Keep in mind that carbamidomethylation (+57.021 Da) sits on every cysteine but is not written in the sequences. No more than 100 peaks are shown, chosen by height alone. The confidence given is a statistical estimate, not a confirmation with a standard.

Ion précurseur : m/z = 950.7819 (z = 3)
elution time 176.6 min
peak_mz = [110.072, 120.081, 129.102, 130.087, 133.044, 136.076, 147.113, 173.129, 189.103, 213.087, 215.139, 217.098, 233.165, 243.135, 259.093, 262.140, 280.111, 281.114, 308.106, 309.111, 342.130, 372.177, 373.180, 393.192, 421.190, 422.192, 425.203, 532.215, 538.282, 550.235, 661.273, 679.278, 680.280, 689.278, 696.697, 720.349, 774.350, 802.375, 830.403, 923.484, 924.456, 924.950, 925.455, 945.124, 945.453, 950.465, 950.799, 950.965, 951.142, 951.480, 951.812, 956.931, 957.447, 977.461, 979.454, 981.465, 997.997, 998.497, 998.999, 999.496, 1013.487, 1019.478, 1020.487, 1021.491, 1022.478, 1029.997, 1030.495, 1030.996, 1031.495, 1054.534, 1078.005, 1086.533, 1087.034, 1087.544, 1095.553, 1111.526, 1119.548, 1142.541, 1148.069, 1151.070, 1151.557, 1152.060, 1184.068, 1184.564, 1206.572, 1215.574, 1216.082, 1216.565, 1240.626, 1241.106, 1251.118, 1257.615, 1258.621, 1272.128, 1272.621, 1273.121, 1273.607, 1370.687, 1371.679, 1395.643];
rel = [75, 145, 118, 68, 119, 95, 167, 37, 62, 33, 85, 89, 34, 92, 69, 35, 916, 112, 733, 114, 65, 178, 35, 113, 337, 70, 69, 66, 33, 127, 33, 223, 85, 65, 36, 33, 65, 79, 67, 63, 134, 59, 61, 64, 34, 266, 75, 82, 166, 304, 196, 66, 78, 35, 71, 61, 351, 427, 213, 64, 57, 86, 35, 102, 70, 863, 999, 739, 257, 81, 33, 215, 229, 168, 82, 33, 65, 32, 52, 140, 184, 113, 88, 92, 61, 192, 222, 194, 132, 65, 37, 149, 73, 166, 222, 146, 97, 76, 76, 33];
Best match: CFIEEIPDETM(+15.99)VIGNYRTQLYDK
Confidence in the match: 99%
PTMs: oxidation on M11 | Elemental formula: C125H192N30O42S2 | Precursor mass error: -0.5 ppm | Share of listed intensity explained: 75% | Protein: Transmembrane emp24 domain-containing protein 9 (TMED9, Q9BVK6) | Residues: 49-71 | Species: Homo sapiens | Order taken from the database: C1-F2, D8-V12, G14-Y16, R17-Q19
Annotated peaks:
147.113	y1
262.140	y2
425.203	y3
538.282	y4
923.484	y7
1257.615	y10
1370.687	y11
981.465	y16^2+
1029.997	y17^2+
1086.533	y18^2+
1151.070	y19^2+
1215.574	y20^2+
1272.128	y21^2+
308.106	b2
421.190	b3
550.235	b4
679.278	b5
129.102	y1-H2O
130.087	y1-NH3
997.997	y17-CH4SO^2+
1021.491	y17-NH3^2+
1054.534	y18-CH4SO^2+
1078.005	y18-NH3^2+
1142.541	y19-NH3^2+
1206.572	y20-H2O^2+
532.215	b4-H2O
661.273	b5-H2O
774.350	b6-H2O
133.044	a1
280.111	a2
393.192	a3
945.124	precursor-NH3^3+
213.087	internal PD
215.139	internal IE-CO
243.135	internal IE
259.093	internal EE
342.130	internal PDE
372.177	internal IEE
689.278	internal PDETM(+15.99)V
120.081	F immonium
136.076	Y immonium
281.114	a2 isotope
309.111	b2 isotope
373.180	internal IEE isotope
422.192	b3 isotope
680.280	b5 isotope
945.453	precursor-NH3^3+ isotope
998.497	y17-CH4SO^2+ isotope
998.999	y17-CH4SO^2+ 2nd isotope
999.496	y17-CH4SO^2+ 3rd isotope
1030.495	y17^2+ isotope
1030.996	y17^2+ 2nd isotope
1031.495	y17^2+ 3rd isotope
1087.034	y18^2+ isotope
1087.544	y18^2+ 2nd isotope
1216.082	y20^2+ isotope
1258.621	y10 isotope
1272.621	y21^2+ isotope
1273.121	y21^2+ 2nd isotope
1371.679	y11 isotope

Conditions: Sample: Homo sapiens. Experimental condition: method: Q Exactive, LC-MS/MS. The proteins underwent trypsin digestion. Precursors were fragmented using HCD.